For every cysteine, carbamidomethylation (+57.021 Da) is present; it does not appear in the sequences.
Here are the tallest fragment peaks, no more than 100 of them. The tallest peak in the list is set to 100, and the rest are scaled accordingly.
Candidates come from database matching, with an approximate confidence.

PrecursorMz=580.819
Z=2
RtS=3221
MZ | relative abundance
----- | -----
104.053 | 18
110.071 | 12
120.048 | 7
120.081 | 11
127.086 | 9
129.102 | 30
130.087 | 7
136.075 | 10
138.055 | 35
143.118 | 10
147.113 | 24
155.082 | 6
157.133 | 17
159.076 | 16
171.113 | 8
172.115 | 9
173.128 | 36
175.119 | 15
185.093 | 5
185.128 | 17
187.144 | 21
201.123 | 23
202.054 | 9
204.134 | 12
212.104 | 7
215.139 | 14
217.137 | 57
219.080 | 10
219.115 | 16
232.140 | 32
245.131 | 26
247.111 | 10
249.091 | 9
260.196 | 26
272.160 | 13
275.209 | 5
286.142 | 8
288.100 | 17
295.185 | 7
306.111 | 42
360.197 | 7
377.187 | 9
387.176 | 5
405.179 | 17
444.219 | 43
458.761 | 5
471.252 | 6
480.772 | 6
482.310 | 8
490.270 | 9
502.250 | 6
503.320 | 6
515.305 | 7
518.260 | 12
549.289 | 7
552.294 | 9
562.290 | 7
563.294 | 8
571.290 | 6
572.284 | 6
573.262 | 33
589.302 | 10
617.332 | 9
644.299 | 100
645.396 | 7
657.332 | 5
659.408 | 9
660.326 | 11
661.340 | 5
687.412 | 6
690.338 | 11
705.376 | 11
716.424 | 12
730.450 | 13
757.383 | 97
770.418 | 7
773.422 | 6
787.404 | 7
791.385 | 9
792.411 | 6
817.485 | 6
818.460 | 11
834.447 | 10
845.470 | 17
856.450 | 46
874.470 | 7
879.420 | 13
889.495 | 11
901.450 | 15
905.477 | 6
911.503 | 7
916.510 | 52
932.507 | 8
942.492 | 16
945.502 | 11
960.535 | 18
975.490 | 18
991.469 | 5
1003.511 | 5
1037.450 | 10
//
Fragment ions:
- 147.11: y1
- 260.20: y2
- 503.32: y4
- 659.41: y6
- 730.45: y7
- 845.47: y8
- 916.51: y9
- 458.76: y9^2
- 515.31: y10^2
- 245.13: b2
- 901.45: b9
- 129.10: y1-H2O
- 130.09: y1-NH3
- 217.14: a2
- 104.05: imm M
Call: MLADAGVKDLK
ID confidence: 99%
Formula: C50H89N13O16S | Calculated monoisotopic mass: 1159.6271 Da | Intensity explained: 21% | Cleavages seen: 8 of 10 | Stretches of unproven order: G6-V7, K8-D9
Probably mixed in: GTM[+15.9949]VLAEPDGR, 2+, precursor 581.28. Ions: b2 159.08, y1 175.12, y2 232.14, b3 306.11, b4 405.18, y4 444.22, y5 573.26, b6 589.30, y6 644.30, y7 757.38, y8 856.45

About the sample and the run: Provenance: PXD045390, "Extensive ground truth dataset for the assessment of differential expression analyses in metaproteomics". A ground-truth metaproteomics dataset built to benchmark statistical methods for differential protein abundance. Six microbes were grown in biological quadruplicate under one or two conditions (temperature, light, medium, or closely related strains) and their peptides were mixed at defined ratios into three background matrices (mouse feces, sterile corn root, gnotobiotic mouse feces), giving 13 mixes of different complexity in quadruplicate; pure cultures were also measured. Proteins were cut into peptides with trypsin. The mass spectrometer used was Orbitrap Exploris 480, with HCD as the fragmentation method.